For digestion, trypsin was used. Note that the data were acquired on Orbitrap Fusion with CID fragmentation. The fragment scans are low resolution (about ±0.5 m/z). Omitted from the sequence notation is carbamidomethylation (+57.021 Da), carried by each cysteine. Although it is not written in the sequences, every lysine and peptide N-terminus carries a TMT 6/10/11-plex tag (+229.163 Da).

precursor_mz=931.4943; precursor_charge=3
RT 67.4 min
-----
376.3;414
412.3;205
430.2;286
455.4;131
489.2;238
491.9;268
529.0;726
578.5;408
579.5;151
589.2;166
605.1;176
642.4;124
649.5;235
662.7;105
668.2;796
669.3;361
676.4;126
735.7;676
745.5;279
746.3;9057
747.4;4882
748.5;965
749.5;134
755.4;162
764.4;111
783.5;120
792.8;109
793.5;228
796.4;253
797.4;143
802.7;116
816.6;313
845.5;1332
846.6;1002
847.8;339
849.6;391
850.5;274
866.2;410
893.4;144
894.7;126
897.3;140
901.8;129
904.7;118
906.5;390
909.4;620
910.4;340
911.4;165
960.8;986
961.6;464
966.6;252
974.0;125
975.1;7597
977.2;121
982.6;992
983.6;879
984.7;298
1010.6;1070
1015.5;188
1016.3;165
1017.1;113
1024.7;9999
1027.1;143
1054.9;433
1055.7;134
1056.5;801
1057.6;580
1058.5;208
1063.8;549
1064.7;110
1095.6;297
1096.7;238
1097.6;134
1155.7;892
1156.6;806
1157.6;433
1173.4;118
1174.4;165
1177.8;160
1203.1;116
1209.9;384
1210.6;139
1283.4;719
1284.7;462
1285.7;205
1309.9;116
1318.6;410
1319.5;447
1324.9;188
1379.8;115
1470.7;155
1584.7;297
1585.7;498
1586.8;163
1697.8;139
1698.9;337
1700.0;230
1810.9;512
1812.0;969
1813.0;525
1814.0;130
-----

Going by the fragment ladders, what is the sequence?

Converting the precursor at m/z 931.4943 (3+) to neutral mass gives 2791.461 Da.

The y series goes from the C-terminus, and its starting value is water plus a proton (19.018):
y1 376.3: +357.3 = K(+229.16)
y2 489.2: +112.9 = L/I
y3 649.5: +160.3 = C(+57.02)
y4 746.3: +96.8 = P
y5 845.5: +99.2 = V
y6 982.6: +137.1 = H
y7 1095.6: +113.0 = L/I
End of the y ladder to MH+: 1696.9 = a stretch that the mass alone does not identify

b series read N-terminus first; origin at a proton (1.007):
b? 668.2: +667.2 = a stretch that the mass alone does not identify
b? 796.4: +128.2 = Q
b? 909.4: +113.0 = L/I
b? 1056.5: +147.1 = F
b? 1155.7: +99.2 = V
b? 1584.7: +429.0 = a stretch that the mass alone does not identify
b? 1697.8: +113.1 = L/I
b? 1810.9: +113.1 = L/I

Together the steps give [667.2 Da]QLFV[429.0 Da]LLHVPCLK, with each open stretch written as its mass. Leu and Ile weigh the same, so both are written L.

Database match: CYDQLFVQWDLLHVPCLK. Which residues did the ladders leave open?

667.2: [TMT6plex]-C[Carbamidomethyl]YD, 667.284 by calculation
429.0: QWD, 429.165 by calculation
The peptide's calculated mass is 2791.460 Da.

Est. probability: 99%
Interpreted peaks: y1+ = 376.3, y2+ = 489.2, y6++ = 491.9, y3+ = 649.5, b3+ = 668.2, b3+ 13C = 669.3, y4+ = 746.3, y4+ 13C = 747.4, b4+ = 796.4, b4+ 13C = 797.4, y5+ = 845.5, b11++ = 849.6, b5+ = 909.4, b5+ 13C = 910.4, y6+ = 982.6, b6+ = 1056.5, b6+ 13C = 1057.6, y7+ = 1095.6, y7+ 13C = 1096.7, b7+ = 1155.7, b7+ 13C = 1156.6, b10+ = 1584.7, b11+ = 1697.8, b12+ = 1810.9